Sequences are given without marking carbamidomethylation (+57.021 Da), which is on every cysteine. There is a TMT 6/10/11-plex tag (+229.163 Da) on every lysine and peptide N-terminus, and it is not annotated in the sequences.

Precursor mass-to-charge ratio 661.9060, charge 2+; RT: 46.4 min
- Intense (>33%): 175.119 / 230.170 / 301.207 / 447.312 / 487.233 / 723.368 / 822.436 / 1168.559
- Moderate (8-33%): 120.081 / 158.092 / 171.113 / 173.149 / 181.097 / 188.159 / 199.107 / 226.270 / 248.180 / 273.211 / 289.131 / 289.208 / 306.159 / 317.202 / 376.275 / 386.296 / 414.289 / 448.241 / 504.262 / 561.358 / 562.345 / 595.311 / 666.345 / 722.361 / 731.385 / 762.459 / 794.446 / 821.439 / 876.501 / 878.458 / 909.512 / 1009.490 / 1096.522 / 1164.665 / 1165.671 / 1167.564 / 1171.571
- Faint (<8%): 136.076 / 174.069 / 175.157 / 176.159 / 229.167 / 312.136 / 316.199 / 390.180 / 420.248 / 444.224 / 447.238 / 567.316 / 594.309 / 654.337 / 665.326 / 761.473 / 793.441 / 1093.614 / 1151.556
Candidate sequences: {"AIFTVDAK": "very high"}
Mods: only the fixed ones
Molecular formula: C56[13C]8H105N11[15N]2O16
Bond coverage: 6 of 7
Order not fixed by the main ion series: T4-V5
Annotation:
ion	m/z
y1 +K	376.275
y2 +A	447.312
y5 +TVD	762.459
b1 +A	301.207
b2 +I	414.289
b3 +F	561.358
b5 +TV	761.473
b6 +D	876.501
a1	273.211
a2	386.296
imm(F)	120.081
whole tag	230.170

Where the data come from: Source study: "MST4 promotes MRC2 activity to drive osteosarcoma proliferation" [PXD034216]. Taxonomy: Homo sapiens. Digest: trypsin. The instrument was Orbitrap Fusion, and the fragmentation method was HCD.